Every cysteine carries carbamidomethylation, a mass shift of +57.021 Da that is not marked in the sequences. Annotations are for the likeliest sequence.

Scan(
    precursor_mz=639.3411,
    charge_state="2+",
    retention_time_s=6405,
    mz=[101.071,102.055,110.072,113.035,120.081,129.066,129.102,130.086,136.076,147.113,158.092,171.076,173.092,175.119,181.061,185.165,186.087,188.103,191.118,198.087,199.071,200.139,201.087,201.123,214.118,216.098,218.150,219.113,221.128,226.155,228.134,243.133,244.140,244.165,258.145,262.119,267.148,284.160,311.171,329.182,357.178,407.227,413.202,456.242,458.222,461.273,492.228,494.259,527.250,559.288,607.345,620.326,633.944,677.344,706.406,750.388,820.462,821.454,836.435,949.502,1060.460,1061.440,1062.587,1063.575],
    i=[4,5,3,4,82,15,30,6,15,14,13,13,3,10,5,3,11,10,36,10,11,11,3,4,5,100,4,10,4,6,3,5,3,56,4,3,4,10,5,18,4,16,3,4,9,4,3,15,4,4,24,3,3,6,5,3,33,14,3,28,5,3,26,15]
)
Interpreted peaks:
* 216.098 = b2
* 244.165 = y2
* 820.462 = y7
* 129.102 = y1-H2O
* 949.502 = y8
* 1062.587 = y9
* 607.345 = y5
* 329.182 = b3
* 407.227 = y3
* 494.259 = y4
* 136.076 = imm. Y
* 147.113 = y1
* 199.071 = b2-NH3
* 200.139 = NL-CO internal
* 188.103 = a2
* 198.087 = b2-H2O
* 458.222 = b4
* 130.086 = y1-NH3
* 226.155 = y2-H2O
* 706.406 = y6
* 102.055 = imm. E
* 214.118 = NV internal
* 243.133 = LE internal
* 311.171 = b3-H2O
* 201.123 = LS internal
* 357.178 = NLE internal
* 456.242 = LENV internal
* 228.134 = NL internal
Suggested sequence: TNLENVLSYPK [secure]
Elemental formula: C57H92N14O19 | Mass error: +1.0 ppm | Share of listed intensity explained: 60% | Bond coverage: 9 of 10 | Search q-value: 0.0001 | Residues whose order the peaks leave open: T1-N2

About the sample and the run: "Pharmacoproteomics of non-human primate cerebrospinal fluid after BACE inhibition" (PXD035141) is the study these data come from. Sample origin: Macaca mulatta. CSF (50 µL) digested with LysC and trypsin by FASP, desalted on C18 STAGE tips. 1 µg peptides on EASY-nLC 1000, 50 cm C18 column, 270 min gradient, Q Exactive, top 10 fragmentation, label-free quantification. Sample conditions: material: cerebrospinal fluid. Peptides were produced with trypsin as the protease. Instrument used: Q Exactive. Fragmentation used: HCD.